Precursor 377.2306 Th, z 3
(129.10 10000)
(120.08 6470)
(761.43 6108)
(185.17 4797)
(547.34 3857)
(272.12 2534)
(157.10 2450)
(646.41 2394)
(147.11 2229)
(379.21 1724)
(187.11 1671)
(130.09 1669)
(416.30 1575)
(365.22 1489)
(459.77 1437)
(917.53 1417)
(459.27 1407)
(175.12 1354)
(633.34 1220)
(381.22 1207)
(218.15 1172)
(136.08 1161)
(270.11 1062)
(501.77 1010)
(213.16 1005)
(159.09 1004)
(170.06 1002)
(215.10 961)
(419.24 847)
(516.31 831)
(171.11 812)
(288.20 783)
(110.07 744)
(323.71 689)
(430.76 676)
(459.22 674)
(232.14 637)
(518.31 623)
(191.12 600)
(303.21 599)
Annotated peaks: 147.11 y1 +K | 303.21 y2 +R | 416.30 y3 +L | 547.34 y4 +M | 646.41 y5 +V | 323.71 y5(2+) | 761.43 y6 +N(deam) | 381.22 y6(2+) | 430.76 y7(2+) +V | 917.53 y8 +G | 459.27 y8(2+) | 213.16 b2 +VL | 129.10 y1-H2O | 130.09 y1-NH3 | 185.17 a2 | 157.10 int(GV) | 171.11 int(LG) | 187.11 int(VN(deam)-CO) | 215.10 int(VN(deam)) | 272.12 int(GVN(deam)) | 459.77 y8(2+) iso1
Peptide call: VLGVN(deam)VMLRK (99%)
Modifications: deamidation on N5; Elemental formula: C50H92N14O13S; Calculated monoisotopic mass: 1128.6689 Da; Protein's organism: Homo sapiens; Measured neutral mass: 1128.670 Da; Residues the ladder does not order: V1-L2

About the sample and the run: Organism: Homo sapiens. Fragmentation method: HCD.